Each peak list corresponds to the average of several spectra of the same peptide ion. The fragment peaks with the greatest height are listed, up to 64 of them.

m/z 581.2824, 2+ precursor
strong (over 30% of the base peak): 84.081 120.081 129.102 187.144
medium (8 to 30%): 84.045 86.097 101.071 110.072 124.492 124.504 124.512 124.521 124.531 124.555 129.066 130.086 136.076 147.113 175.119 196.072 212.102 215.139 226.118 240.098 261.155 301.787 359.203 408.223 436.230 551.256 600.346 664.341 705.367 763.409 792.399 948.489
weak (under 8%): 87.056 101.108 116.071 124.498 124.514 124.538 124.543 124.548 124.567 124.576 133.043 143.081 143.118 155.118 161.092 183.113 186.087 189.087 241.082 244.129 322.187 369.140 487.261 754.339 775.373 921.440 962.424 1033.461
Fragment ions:
ion	m/z
y1	147.113
y2	261.155
y3	408.223
y7	962.424
y8	1033.461
b6	754.339
y1-H2O	129.102
y1-NH3	130.086
y2-NH3	244.129
b2-NH3	183.113
a1	101.108
immonium E-H2O	84.045
immonium K-NH3	84.081
immonium N	87.056
immonium F	120.081
immonium Y	136.076
Best hit: KAEDYFFNK - fair, 70%; else KAEN[+0.9840]YFFNK - speculative, 20%

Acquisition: The sample originates from Escherichia coli. Peptide fragmentation: HCD.